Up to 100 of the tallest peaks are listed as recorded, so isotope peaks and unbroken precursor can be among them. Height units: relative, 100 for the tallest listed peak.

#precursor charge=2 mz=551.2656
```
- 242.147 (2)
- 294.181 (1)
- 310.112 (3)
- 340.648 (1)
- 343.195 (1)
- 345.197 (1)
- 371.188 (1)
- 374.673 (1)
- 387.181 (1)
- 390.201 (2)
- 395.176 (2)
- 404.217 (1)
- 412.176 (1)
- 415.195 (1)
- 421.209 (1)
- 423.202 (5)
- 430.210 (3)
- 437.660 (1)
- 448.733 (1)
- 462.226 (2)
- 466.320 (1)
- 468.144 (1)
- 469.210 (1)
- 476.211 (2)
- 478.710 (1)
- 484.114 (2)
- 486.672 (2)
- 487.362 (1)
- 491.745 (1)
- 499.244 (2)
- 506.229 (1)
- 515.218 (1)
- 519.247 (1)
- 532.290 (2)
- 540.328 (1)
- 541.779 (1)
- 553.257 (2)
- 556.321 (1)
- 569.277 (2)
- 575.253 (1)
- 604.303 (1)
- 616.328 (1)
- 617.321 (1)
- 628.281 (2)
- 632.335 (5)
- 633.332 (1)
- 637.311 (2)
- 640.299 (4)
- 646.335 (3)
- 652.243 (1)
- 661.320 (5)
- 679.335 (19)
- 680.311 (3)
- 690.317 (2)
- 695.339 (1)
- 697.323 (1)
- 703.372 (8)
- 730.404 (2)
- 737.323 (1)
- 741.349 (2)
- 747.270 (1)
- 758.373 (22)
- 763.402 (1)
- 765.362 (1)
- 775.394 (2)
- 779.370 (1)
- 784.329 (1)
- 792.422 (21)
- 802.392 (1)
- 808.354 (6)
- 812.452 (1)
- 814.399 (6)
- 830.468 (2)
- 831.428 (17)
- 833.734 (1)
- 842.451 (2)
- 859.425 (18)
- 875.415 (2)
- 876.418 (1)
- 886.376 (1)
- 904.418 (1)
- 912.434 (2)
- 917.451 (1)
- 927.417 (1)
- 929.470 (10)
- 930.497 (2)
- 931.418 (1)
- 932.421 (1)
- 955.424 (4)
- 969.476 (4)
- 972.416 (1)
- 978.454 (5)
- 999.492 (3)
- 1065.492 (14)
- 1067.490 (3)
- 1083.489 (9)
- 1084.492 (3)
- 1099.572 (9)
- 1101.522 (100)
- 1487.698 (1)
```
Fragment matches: 294.181 y2, 310.112 b3, 340.648 b6^2+, 371.188 IEQ internal, 423.202 b4, 469.210 b8-H2O^2+, 661.320 y5-H2O, 679.335 y5, 680.311 b6, 775.394 y6-NH3, 792.422 y6, 808.354 b7, 929.470 y7, 955.424 b8, 969.476 y8-NH3, 1101.522 precursor
Sequences that fit:
#1 DGHIEQQFK (prob. 0.99)
Calculated monoisotopic mass: 1100.5251 Da; Error: -7.6 ppm; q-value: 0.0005; Organism: Periconia digitata; Measured neutral mass: 1100.517 Da; Residues the ladder does not order: D1-G2, E5-Q6

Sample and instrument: Species of origin: Periconia digitata. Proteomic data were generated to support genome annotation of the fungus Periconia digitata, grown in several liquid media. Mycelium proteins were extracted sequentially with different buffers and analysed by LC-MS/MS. Sample details: strain: Y3 (CNCM I-4278); material: mycelium. Digestion enzyme: trypsin. The instrument in this experiment was timsTOF Pro.